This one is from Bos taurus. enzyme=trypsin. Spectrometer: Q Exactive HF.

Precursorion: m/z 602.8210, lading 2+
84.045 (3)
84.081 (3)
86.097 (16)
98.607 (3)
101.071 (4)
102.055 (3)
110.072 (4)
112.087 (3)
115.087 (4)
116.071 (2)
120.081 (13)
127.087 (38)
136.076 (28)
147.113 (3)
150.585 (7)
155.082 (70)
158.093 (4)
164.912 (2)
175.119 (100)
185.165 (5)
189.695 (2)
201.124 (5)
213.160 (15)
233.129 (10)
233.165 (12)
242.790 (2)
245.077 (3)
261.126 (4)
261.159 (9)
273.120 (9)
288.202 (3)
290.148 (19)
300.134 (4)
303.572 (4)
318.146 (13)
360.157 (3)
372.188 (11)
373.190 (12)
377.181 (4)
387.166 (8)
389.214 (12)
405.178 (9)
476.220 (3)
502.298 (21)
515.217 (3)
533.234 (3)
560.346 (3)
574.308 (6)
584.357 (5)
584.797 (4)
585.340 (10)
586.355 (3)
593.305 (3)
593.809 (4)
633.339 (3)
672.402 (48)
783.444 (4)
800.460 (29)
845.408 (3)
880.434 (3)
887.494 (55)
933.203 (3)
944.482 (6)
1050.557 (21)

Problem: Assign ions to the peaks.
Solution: 175.12 is y1; 155.08 is b2; 887.49 is y8; 672.40 is y6; 127.09 is a2; 800.46 is y7; 136.08 is immonium Y; 1050.56 is y9; 502.30 is y4; 290.15 is y2; 86.10 is immonium L/I; 213.16 is int. VL; 318.15 is b3; 389.21 is y3; 372.19 is y3-NH3; 273.12 is y2-NH3; 405.18 is b4; 387.17 is b4-H2O; 574.31 is y10++; 185.17 is int. VL-CO; 377.18 is a4; 101.07 is immonium Q; 300.13 is b3-H2O; 593.81 is precursor-H2O++; 158.09 is y1-NH3; 84.05 is immonium Q-NH3; 533.23 is b5; 112.09 is immonium R-NH3

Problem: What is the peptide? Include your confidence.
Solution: GPYSQAVLVDR [0.99]

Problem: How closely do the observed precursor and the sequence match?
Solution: The computed m/z is 602.8197; the error is therefore +2.2 ppm.